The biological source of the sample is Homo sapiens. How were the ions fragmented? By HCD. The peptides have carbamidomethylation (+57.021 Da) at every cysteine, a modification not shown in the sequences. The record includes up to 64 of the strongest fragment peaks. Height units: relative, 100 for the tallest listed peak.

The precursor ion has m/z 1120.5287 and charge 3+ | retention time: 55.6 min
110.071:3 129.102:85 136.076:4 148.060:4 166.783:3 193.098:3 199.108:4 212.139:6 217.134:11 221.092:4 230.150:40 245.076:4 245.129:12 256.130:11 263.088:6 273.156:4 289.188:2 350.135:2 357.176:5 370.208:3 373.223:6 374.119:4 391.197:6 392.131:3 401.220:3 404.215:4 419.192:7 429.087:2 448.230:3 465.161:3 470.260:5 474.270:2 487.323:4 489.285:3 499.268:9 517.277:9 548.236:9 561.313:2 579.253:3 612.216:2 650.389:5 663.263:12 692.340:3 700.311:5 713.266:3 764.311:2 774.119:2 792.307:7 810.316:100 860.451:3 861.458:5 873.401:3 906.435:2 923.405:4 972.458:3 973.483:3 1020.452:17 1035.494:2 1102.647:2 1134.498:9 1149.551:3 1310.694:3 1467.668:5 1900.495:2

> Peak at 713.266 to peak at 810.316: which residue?
The separation is 97.050, consistent with proline (P) at residue mass 97.053.

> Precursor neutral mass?
It is 3358.564 Da, since (m/z − 1.00728) × 3 gives that value.

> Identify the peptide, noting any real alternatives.
* (carb)-TKPFPWGDGNHTLFHNPHVNPLPTGYEDE: 99%

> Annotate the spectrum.
imm(H) 110.071, imm(Y) 136.076, y1 148.060, int GY-CO 193.098, int PT 199.108, int PF-CO 217.134, int GY 221.092, y2-H2O 245.076, int PF 245.129, b2-NH3 256.130, y2 263.088, b2 273.156, int GYE 350.135, b3 370.208, int KPF 373.223, y3-H2O 374.119, y3 392.131, int PTGY 419.192, int NPHV 448.230, int GYED 465.161, a4 489.285, b4-H2O 499.268, b4 517.277, int PTGYE 548.236, y5 612.216, int PTGYED 663.263, int PFPWGD 700.311, y6 713.266, y7-H2O 792.307, y7 810.316, y8 923.405, b8 972.458, y9 1020.452, y10 1134.498, y13 1467.668

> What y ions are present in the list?
y1, y2, y3, y5, y6, y7, y8, y9, y10 and y13.